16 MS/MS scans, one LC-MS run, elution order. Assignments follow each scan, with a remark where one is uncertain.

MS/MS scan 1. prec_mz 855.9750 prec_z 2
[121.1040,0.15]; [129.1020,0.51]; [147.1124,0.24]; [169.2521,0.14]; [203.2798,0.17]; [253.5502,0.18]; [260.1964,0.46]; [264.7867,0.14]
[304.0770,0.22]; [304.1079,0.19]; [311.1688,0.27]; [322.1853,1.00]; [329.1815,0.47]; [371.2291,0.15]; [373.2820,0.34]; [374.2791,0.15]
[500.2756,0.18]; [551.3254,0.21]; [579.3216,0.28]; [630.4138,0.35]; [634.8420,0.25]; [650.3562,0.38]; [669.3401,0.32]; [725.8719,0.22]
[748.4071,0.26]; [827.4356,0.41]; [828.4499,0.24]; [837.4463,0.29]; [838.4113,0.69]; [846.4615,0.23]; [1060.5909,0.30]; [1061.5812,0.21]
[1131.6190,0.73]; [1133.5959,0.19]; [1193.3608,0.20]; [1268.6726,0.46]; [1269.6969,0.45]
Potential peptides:
1. ITNLHASVEDKEILK at M+1: firm
Cleavages seen: 9 of 14
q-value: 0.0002
Observed mass: 1709.935 Da (M+1 peak)
What each peak is: 129.1020 is y_1-18; 147.1124 is y_1; 260.1964 is y_2; 311.1688 is b_3-18; 322.1853 is int(LHA); 329.1815 is b_3; 371.2291 is int(KEI); 373.2820 is y_3; 551.3254 is a_5; 579.3216 is b_5; 630.4138 is y_5; 634.8420 is y_11^2; 650.3562 is b_6; 669.3401 is b_12^2; 725.8719 is b_13^2; 748.4071 is y_13^2; 846.4615 is prec-18^2; 1060.5909 is y_9; 1131.6190 is y_10; 1268.6726 is y_11

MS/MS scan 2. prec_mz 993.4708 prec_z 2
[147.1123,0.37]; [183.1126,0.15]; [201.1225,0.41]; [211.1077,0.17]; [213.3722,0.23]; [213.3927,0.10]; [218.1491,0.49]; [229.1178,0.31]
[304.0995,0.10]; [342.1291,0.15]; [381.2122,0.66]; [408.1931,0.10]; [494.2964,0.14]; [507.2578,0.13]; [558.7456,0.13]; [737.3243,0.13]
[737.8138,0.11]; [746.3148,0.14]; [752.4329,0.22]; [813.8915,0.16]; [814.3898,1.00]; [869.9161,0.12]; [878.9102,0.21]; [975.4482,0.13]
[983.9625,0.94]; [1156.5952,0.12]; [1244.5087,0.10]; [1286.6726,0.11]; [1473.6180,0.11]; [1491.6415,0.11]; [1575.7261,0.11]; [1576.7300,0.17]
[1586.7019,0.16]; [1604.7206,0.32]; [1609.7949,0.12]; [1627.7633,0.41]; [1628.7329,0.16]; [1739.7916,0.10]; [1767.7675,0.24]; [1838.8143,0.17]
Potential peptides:
1. EVEPEDEN[Deamidated]RYQTIYAK at M+1: fair
2. EVEPEDENRYQ[Deamidated]TIYAK at M+1: speculative
Observed mass: 1984.927 Da (M+1 peak)
What each peak is (first sequence): 147.1123 is y_1; 201.1225 is a_2; 211.1077 is b_2-18; 218.1491 is y_2; 229.1178 is b_2; 342.1291 is int(PED); 381.2122 is y_3; 494.2964 is y_4; 737.8138 is b_12-17^2; 746.3148 is b_12^2; 814.3898 is y_13^2; 878.9102 is y_14^2; 983.9625 is prec-18^2; 1244.5087 is b_10-18; 1473.6180 is b_12-18; 1491.6415 is b_12; 1586.7019 is b_13-18; 1604.7206 is b_13; 1627.7633 is y_13; 1739.7916 is y_14-17; 1767.7675 is b_14; 1838.8143 is b_15

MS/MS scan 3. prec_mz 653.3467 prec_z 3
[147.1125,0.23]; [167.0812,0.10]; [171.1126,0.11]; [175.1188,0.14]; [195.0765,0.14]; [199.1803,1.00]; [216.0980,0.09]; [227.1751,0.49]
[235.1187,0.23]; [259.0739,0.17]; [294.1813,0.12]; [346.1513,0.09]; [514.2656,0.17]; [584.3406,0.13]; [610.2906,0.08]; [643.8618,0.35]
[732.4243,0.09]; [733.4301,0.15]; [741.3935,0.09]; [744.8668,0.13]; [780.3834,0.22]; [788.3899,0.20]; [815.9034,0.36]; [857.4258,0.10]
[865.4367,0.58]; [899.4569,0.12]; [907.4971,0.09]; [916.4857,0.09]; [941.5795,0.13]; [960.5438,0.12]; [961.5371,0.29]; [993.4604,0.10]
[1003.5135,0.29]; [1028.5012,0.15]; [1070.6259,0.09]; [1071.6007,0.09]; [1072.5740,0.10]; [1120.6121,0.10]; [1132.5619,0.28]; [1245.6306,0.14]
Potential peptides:
1. LIVAANELESKNEEIQR at M+2: good
Cleavages seen: 10 of 16
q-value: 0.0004
Observed mass: 1957.018 Da (M+2 peak)
What each peak is: 171.1126 is int(VA); 175.1188 is y_1; 199.1803 is a_2; 227.1751 is b_2; 744.8668 is y_12^2; 780.3834 is y_13^2; 788.3899 is y_6; 815.9034 is y_14^2; 865.4367 is y_15^2; 899.4569 is y_7-17; 916.4857 is y_7; 1003.5135 is y_8; 1132.5619 is y_9; 1245.6306 is y_10

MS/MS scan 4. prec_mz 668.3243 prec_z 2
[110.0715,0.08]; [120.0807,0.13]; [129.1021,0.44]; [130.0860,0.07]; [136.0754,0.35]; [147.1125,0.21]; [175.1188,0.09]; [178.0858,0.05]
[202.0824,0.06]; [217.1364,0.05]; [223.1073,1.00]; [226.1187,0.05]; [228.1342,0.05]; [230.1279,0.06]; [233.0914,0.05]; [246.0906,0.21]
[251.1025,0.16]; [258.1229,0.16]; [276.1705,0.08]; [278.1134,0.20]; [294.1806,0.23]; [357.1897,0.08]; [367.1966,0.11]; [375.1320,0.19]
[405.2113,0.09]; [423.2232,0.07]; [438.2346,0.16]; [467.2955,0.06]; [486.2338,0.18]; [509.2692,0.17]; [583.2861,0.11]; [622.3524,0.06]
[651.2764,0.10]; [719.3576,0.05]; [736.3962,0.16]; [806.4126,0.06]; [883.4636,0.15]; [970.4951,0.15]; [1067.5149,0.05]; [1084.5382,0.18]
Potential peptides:
1. SYNSFNLAAGYK at M+1: firm
Cleavages seen: 9 of 11
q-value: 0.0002
Observed mass: 1334.634 Da (M+1 peak)
What each peak is: 120.0807 is F immonium; 129.1021 is y_1-18; 130.0860 is y_1-17; 136.0754 is Y immonium; 147.1125 is y_1; 202.0824 is int(NS); 223.1073 is a_2; 228.1342 is int(NL); 233.0914 is b_2-18; 251.1025 is b_2; 278.1134 is int(YN); 367.1966 is y_3; 438.2346 is y_4; 509.2692 is y_5; 622.3524 is y_6; 736.3962 is y_7; 883.4636 is y_8; 970.4951 is y_9; 1067.5149 is y_10-17; 1084.5382 is y_10

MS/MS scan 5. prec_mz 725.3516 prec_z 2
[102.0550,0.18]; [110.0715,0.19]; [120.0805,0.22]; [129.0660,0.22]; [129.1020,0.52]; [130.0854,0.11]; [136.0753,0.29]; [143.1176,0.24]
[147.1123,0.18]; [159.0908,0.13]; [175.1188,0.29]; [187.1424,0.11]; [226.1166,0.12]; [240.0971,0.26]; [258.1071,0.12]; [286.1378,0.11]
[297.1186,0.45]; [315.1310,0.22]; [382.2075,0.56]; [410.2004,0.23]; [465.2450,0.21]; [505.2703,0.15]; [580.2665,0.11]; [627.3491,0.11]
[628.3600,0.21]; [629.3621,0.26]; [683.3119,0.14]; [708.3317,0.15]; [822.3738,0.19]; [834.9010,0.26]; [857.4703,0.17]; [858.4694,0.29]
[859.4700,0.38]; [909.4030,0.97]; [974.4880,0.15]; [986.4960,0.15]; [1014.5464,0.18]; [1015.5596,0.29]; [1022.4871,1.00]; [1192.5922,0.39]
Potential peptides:
1. EQGIISNQDFE[Methyl]R: good
Cleavages seen: 9 of 11
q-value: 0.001
Observed mass: 1448.689 Da
What each peak is: 102.0550 is a_1; 120.0805 is F immonium; 175.1188 is y_1; 240.0971 is b_2-18; 258.1071 is b_2; 297.1186 is b_3-18; 315.1310 is b_3; 410.2004 is b_4-18; 465.2450 is y_3; 580.2665 is y_4; 708.3317 is y_5; 822.3738 is y_6; 909.4030 is y_7; 1022.4871 is y_8; 1192.5922 is y_10

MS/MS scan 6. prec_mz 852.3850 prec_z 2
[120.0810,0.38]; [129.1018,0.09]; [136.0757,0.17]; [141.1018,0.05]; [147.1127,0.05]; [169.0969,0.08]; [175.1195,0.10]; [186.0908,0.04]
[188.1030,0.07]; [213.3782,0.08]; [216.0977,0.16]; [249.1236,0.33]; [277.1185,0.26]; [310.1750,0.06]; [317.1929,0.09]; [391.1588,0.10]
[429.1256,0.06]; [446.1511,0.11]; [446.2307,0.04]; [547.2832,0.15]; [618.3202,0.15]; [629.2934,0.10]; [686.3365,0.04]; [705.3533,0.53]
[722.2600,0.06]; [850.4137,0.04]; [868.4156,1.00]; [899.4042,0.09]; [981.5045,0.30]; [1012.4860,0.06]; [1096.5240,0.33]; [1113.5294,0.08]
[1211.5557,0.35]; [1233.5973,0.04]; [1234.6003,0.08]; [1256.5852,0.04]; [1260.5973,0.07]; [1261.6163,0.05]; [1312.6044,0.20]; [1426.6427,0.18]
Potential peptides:
1. FENTDDIYSATEAAR at M+1: firm
Cleavages seen: 12 of 14
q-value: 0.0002
Observed mass: 1702.755 Da (M+1 peak)
What each peak is: 120.0810 is F immonium; 136.0757 is Y immonium; 175.1195 is y_1; 188.1030 is int(NT-28); 216.0977 is int(NT); 249.1236 is a_2; 277.1185 is b_2; 317.1929 is y_3; 391.1588 is b_3; 446.1511 is int(NTDD); 446.2307 is y_4; 547.2832 is y_5; 618.3202 is y_6; 705.3533 is y_7; 722.2600 is b_6; 850.4137 is y_8-18; 868.4156 is y_8; 981.5045 is y_9; 1096.5240 is y_10; 1211.5557 is y_11; 1312.6044 is y_12; 1426.6427 is y_13

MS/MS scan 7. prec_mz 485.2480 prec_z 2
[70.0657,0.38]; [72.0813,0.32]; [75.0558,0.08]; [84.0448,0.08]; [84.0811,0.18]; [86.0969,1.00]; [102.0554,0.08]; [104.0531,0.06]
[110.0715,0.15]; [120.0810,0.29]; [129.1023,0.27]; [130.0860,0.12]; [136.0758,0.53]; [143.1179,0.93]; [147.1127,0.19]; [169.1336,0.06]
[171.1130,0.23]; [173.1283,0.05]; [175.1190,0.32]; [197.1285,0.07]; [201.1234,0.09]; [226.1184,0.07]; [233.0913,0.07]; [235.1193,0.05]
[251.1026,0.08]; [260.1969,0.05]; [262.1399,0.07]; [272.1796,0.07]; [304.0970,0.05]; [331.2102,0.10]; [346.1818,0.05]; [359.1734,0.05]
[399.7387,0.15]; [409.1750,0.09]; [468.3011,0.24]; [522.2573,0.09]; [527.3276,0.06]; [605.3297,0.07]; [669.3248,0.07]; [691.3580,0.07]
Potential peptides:
1. GIEFLM[Oxidation]DK at M+1: good
Cleavages seen: 6 of 7
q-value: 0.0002
Observed mass: 968.481 Da (M+1 peak)
What each peak is: 84.0448 is E-18 immonium; 84.0811 is K-17 immonium; 86.0969 is L/I immonium; 102.0554 is E immonium; 104.0531 is M immonium; 120.0810 is F immonium; 129.1023 is y_1-18; 130.0860 is y_1-17; 143.1179 is a_2; 147.1127 is y_1; 171.1130 is b_2; 262.1399 is y_2; 409.1750 is y_3; 522.2573 is y_4; 605.3297 is y_5-64; 669.3248 is y_5

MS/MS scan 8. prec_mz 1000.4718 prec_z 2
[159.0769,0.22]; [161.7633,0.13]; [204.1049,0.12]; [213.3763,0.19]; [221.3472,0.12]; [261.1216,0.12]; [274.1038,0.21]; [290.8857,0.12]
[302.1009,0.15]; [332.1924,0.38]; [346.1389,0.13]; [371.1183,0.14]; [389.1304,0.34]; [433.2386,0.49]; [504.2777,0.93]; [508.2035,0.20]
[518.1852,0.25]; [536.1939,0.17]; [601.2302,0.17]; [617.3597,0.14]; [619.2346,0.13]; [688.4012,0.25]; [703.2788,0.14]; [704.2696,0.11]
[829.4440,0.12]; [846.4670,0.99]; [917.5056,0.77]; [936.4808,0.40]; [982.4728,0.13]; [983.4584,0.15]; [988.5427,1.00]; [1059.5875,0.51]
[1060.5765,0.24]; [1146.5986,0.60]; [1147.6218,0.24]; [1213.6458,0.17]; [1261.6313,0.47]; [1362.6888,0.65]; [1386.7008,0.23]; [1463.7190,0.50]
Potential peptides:
1. SADDFTTDSAAAGTAIATGQK at M+1: firm
Cleavages seen: 16 of 20
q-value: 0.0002
Observed mass: 1998.929 Da (M+1 peak)
What each peak is: 159.0769 is b_2; 274.1038 is b_3; 302.1009 is int(ADD); 332.1924 is y_3; 371.1183 is b_4-18; 389.1304 is b_4; 433.2386 is y_4; 504.2777 is y_5; 508.2035 is a_5; 518.1852 is b_5-18; 536.1939 is b_5; 617.3597 is y_6; 619.2346 is b_6-18; 688.4012 is y_7; 829.4440 is y_9-17; 846.4670 is y_9; 917.5056 is y_10; 988.5427 is y_11; 1059.5875 is y_12; 1146.5986 is y_13; 1261.6313 is y_14; 1362.6888 is y_15; 1463.7190 is y_16

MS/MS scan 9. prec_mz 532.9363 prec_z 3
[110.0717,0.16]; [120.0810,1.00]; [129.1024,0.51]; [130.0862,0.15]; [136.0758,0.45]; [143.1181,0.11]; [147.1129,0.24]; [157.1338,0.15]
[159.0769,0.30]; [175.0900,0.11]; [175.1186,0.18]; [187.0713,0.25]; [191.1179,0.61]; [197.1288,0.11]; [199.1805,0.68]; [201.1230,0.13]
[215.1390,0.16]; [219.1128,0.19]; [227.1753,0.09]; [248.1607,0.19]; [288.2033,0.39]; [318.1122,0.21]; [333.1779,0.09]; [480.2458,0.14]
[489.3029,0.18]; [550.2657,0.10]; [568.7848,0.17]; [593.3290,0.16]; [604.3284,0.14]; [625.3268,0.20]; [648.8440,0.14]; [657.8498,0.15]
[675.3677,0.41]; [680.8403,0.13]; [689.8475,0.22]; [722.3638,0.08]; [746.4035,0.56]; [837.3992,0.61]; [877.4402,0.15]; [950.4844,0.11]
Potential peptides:
1. AFELSEELKDIM[Oxidation]R: good
Cleavages seen: 5 of 12
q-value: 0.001
Observed mass: 1595.787 Da
What each peak is: 120.0810 is F immonium; 175.1186 is y_1; 191.1179 is a_2; 219.1128 is b_2; 550.2657 is y_4; 568.7848 is y_9^2; 593.3290 is y_10-64^2; 625.3268 is y_10^2; 657.8498 is y_11-64^2; 680.8403 is y_11-18^2; 689.8475 is y_11^2

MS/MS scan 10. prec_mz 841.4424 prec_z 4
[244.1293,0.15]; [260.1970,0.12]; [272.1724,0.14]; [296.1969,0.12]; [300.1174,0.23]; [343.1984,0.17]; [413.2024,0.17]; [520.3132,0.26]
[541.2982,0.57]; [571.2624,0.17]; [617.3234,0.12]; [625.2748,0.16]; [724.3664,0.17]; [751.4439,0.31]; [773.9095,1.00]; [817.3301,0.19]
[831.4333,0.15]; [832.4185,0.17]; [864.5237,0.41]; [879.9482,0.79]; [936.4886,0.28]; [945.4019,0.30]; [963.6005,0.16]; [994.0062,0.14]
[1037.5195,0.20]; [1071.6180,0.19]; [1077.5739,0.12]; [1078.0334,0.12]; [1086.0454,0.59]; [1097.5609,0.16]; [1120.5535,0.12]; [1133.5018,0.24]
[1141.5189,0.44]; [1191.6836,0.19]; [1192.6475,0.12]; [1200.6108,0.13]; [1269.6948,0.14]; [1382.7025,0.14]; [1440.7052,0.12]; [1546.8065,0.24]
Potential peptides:
1. KDPTVPLIVNNPSDLPDPSTIDRVEEPYIK at M+1: fair
2. KDPTVPLIVNN[Deamidated]PSDLPDPSTIDRVEEPYIK: speculative
3. KDPTVPLIVN[Deamidated]NPSDLPDPSTIDRVEEPYIK: speculative
Observed mass: 3361.740 Da (M+1 peak)
What each peak is (first sequence): 244.1293 is b_2; 260.1970 is y_2; 300.1174 is int(PSD); 413.2024 is int(DPTV); 520.3132 is y_4; 541.2982 is b_5; 724.3664 is y_19^3; 773.9095 is y_13^2; 864.5237 is b_8; 879.9482 is y_15^2; 936.4886 is y_16^2; 994.0062 is y_17^2; 1037.5195 is y_18^2; 1086.0454 is y_19^2; 1191.6836 is b_11; 1546.8065 is y_13

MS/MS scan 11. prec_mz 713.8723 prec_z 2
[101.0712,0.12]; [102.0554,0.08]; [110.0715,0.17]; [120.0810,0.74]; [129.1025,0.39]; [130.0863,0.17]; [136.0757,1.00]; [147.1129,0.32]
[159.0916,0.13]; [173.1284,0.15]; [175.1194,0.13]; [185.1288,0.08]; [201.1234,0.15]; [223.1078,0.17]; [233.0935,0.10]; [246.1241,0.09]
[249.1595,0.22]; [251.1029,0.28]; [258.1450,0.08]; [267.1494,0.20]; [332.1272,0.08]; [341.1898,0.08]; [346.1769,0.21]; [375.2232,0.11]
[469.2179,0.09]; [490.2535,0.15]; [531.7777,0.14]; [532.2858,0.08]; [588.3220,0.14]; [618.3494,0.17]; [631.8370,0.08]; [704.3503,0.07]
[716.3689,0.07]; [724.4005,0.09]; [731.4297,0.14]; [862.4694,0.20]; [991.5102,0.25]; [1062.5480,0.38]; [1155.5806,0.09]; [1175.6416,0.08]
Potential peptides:
1. YSIAEMIKDVEK at M+1: firm
Cleavages seen: 10 of 11
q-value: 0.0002
Observed mass: 1425.730 Da (M+1 peak)
What each peak is: 102.0554 is E immonium; 129.1025 is y_1-18; 130.0863 is y_1-17; 136.0757 is Y immonium; 147.1129 is y_1; 173.1284 is int(SI-28); 185.1288 is int(IA); 201.1234 is int(SI); 223.1078 is a_2; 233.0935 is b_2-18; 251.1029 is b_2; 258.1450 is y_2-18; 332.1272 is int(AEM); 346.1769 is b_3-18; 375.2232 is y_3; 490.2535 is y_4; 531.7777 is y_9^2; 588.3220 is y_10^2; 618.3494 is y_5; 631.8370 is y_11^2; 731.4297 is y_6; 862.4694 is y_7; 991.5102 is y_8; 1062.5480 is y_9; 1175.6416 is y_10

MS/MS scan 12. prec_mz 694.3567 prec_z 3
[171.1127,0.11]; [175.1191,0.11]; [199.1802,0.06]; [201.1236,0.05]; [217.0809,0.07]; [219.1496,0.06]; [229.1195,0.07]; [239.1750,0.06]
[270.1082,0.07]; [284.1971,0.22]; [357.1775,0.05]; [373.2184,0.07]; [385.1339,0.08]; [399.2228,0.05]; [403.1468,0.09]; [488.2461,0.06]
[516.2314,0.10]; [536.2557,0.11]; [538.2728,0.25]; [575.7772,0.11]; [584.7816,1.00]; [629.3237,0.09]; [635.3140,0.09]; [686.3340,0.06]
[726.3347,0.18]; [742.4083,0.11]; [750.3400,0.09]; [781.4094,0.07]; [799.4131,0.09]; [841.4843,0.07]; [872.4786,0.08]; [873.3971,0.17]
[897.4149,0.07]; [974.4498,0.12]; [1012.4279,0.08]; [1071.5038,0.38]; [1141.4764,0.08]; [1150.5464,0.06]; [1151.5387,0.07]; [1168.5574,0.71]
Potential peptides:
1. LGILDASEIPPTFGMPHER at M+1: firm
Cleavages seen: 10 of 18
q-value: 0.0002
Observed mass: 2080.048 Da (M+1 peak)
What each peak is: 171.1127 is b_2; 175.1191 is y_1; 201.1236 is int(LD-28); 217.0809 is int(SE); 229.1195 is int(LD); 284.1971 is b_3; 399.2228 is int(GILD); 403.1468 is int(DASE); 536.2557 is y_9^2; 538.2728 is y_4; 575.7772 is y_10-18^2; 584.7816 is y_10^2; 726.3347 is y_6; 781.4094 is b_8-18; 799.4131 is b_8; 873.3971 is y_7; 974.4498 is y_8; 1071.5038 is y_9; 1150.5464 is y_10-18; 1151.5387 is y_10-17; 1168.5574 is y_10

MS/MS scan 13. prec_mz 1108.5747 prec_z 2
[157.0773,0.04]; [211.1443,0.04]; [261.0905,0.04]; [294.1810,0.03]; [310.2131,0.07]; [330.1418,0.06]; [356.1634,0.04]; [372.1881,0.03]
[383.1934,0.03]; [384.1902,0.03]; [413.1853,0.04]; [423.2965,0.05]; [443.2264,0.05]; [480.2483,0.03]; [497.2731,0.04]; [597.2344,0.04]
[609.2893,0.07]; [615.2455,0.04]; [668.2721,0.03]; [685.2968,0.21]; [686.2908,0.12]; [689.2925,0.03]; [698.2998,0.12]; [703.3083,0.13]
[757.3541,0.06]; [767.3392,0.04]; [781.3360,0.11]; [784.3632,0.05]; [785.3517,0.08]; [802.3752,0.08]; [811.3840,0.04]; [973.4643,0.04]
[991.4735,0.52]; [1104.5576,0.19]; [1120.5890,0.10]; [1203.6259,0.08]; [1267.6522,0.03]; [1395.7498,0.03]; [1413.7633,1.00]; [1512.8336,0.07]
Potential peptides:
1. EMLGSNAVPIVLPIGDEADFK at M+1: firm
Cleavages seen: 10 of 20
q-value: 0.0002
Observed mass: 2215.135 Da (M+1 peak)
What each peak is: 211.1443 is int(PI); 261.0905 is b_2; 294.1810 is y_2; 310.2131 is int(VPI); 330.1418 is int(GSNA); 356.1634 is b_3-18; 372.1881 is int(LGSN); 383.1934 is int(PIGD); 413.1853 is b_4-18; 423.2965 is int(PIVL); 480.2483 is y_4; 609.2893 is y_5; 615.2455 is b_6-17; 685.2968 is b_7-18; 703.3083 is b_7; 781.3360 is y_7; 784.3632 is b_8-18; 785.3517 is b_8-17; 802.3752 is b_8; 973.4643 is y_9-18; 991.4735 is y_9; 1104.5576 is y_10; 1203.6259 is y_11; 1395.7498 is y_13-18; 1413.7633 is y_13; 1512.8336 is y_14

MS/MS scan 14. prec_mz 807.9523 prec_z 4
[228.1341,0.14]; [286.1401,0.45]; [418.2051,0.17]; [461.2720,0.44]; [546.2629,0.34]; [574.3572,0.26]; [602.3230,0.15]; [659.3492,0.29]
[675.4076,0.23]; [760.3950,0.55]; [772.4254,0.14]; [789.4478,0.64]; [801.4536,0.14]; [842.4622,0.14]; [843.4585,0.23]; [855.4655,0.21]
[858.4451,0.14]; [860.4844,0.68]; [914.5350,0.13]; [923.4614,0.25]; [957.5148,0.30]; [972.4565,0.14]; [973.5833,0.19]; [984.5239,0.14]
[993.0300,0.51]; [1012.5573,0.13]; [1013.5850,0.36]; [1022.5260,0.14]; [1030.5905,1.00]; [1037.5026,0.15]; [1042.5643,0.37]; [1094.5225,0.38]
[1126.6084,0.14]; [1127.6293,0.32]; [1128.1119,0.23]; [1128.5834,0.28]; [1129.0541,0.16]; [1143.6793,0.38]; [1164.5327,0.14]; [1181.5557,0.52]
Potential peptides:
1. AKPLYIDLVNKNPDQFGAVLGLANTLSNLK at M+2: firm
Cleavages seen: 12 of 29
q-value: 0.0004
Observed mass: 3227.780 Da (M+2 peak)
What each peak is: 228.1341 is int(NL); 461.2720 is y_4; 574.3572 is y_5; 602.3230 is int(PLYID); 675.4076 is y_6; 772.4254 is y_7-17; 789.4478 is y_7; 801.4536 is b_7; 843.4585 is y_8-17; 855.4655 is b_15^2; 860.4844 is y_8; 914.5350 is b_8; 957.5148 is b_17^2; 984.5239 is b_18-17^2; 993.0300 is b_18^2; 1030.5905 is y_10; 1042.5643 is b_19^2; 1143.6793 is y_11

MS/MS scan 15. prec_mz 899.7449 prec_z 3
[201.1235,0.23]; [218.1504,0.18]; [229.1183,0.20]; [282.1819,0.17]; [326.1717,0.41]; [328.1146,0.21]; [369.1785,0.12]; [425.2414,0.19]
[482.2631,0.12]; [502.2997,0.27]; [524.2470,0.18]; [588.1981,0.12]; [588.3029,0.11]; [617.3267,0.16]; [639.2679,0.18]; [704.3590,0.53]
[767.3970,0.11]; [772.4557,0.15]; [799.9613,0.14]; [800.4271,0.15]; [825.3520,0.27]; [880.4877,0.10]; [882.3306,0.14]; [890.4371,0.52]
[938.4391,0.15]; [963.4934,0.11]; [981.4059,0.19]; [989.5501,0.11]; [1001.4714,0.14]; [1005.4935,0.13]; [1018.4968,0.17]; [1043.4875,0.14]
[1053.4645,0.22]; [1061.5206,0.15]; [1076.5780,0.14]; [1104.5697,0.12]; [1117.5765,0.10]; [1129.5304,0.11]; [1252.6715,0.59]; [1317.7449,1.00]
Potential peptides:
1. EVFPIDVYPDDMEQQWSDGGGIAK at M+1: good
Cleavages seen: 9 of 23
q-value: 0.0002
Observed mass: 2696.213 Da (M+1 peak)
What each peak is: 201.1235 is a_2; 218.1504 is y_2; 229.1183 is b_2; 326.1717 is int(PID); 328.1146 is int(PDD); 425.2414 is int(PIDV); 502.2997 is y_6; 588.1981 is int(PDDME); 588.3029 is int(PIDVY); 617.3267 is y_7; 704.3590 is y_8; 800.4271 is b_7; 890.4371 is y_9; 963.4934 is b_8; 1001.4714 is y_10-17; 1018.4968 is y_10; 1129.5304 is y_11-17

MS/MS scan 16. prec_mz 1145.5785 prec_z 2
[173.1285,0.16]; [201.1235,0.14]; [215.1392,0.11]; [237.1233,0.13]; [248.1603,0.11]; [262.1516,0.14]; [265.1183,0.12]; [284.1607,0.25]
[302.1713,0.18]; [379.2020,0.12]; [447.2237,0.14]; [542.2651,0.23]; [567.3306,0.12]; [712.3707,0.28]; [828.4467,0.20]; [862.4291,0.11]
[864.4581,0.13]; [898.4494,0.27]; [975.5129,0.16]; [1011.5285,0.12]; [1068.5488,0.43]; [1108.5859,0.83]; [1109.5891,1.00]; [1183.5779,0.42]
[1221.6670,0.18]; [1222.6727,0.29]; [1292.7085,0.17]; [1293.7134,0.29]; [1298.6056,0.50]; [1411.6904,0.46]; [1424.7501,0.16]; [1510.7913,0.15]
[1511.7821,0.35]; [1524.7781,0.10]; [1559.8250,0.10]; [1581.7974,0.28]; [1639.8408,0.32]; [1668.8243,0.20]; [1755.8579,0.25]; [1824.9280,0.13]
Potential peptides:
1. SITYGQGASMALPIWGLYMTK at M+2: good
Cleavages seen: 12 of 20
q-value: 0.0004
Observed mass: 2289.142 Da (M+2 peak)
What each peak is: 173.1285 is a_2; 201.1235 is b_2; 248.1603 is y_2; 284.1607 is b_3-18; 302.1713 is b_3; 379.2020 is y_3; 447.2237 is b_4-18; 542.2651 is y_4; 567.3306 is int(PIWGL); 712.3707 is y_6; 898.4494 is y_7; 1011.5285 is y_8; 1108.5859 is y_9; 1109.5891 is y_9 13C; 1221.6670 is y_10; 1222.6727 is y_10 13C; 1292.7085 is y_11; 1293.7134 is y_11 13C; 1510.7913 is y_13; 1511.7821 is y_13 13C

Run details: organism=Maribacter sp. MAR_2009_72. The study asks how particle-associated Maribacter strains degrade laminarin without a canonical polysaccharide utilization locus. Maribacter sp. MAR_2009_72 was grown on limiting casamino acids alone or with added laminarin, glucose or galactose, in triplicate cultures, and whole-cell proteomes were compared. Digestion: trypsin. Fragment spectra were generated by HCD and measured on Q Exactive HF.